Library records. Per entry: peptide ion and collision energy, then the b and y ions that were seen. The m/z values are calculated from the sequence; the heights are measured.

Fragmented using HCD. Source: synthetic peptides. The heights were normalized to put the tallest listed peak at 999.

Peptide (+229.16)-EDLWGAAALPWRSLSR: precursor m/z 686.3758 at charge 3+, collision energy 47
(175.119,430) y1
(262.151,70) y2
(309.688,20) y5++
(359.213,170) b1
(375.235,40) y3
(451.254,110) y7++
(462.267,170) y4
(474.240,999) b2
(507.796,20) y8++
(543.314,10) y9++
(578.833,20) y10++
(587.324,480) b3
(642.862,50) y12++
(735.902,20) y13++
(773.403,130) b4
(792.444,60) y14++
(830.425,559) b5
(849.957,10) y15++
(901.462,340) b6
(972.499,180) b7
(1043.536,70) b8

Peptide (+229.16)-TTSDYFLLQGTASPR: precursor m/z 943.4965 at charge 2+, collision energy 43
(175.119,260) y1
(272.172,360) y2
(331.218,380) b1
(359.204,120) y3
(430.241,130) y4
(432.266,160) b2
(519.298,100) b3
(531.289,40) y5
(588.310,120) y6
(634.325,999) b4
(716.369,80) y7
(797.388,509) b5
(829.453,80) y8
(942.537,50) y9
(944.456,480) b6
(1057.540,210) b7
(1089.605,40) y10
(1170.624,40) b8
(1252.668,170) y11
(1298.683,10) b9
(1367.695,20) y12
(1454.727,20) y13
(1555.775,10) y14

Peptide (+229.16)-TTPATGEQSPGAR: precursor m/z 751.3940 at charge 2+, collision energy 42
(175.119,509) y1
(246.156,40) y2
(303.178,30) y3
(331.218,869) b1
(400.230,589) y4
(432.266,619) b2
(487.262,180) y5
(535.765,20) y11++
(586.289,20) y12++
(600.355,240) b4
(615.321,390) y6
(701.403,160) b5
(744.363,50) y7
(758.425,170) b6
(801.385,230) y8
(887.467,310) b7
(902.433,230) y9
(973.470,160) y10
(1015.526,170) b8
(1070.522,999) y11
(1102.558,120) b9
(1171.570,250) y12
(1256.632,30) b11

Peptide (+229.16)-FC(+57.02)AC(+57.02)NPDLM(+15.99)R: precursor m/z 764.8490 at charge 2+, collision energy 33
(175.119,561) y1
(322.154,27) y2
(377.239,438) b1
(435.238,493) y3
(537.269,301) b2
(608.306,301) b3
(647.318,82) y5
(761.361,27) y6
(768.337,342) b4
(882.380,684) b5
(979.433,27) b6
(1094.460,999) b7
(1152.459,55) y9
(1207.544,123) b8

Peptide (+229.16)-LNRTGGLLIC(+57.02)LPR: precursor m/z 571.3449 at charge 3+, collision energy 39
(175.119,999) y1
(272.172,320) y2
(307.203,110) b3++
(343.254,290) b1
(385.256,130) y3
(414.748,90) b6++
(457.297,430) b2
(471.290,370) b7++
(527.832,939) b8++
(545.286,589) y4
(584.374,500) b9++
(628.369,50) y11++
(658.370,589) y5
(664.390,370) b10++
(685.390,110) y12++
(720.932,40) b11++
(771.467,460) b5
(828.489,70) b6
(884.539,100) y7
(941.573,200) b7
(998.582,250) y9
(1054.657,200) b8
(1099.629,280) y10
(1167.741,50) b9
(1255.730,60) y11
(1327.772,40) b10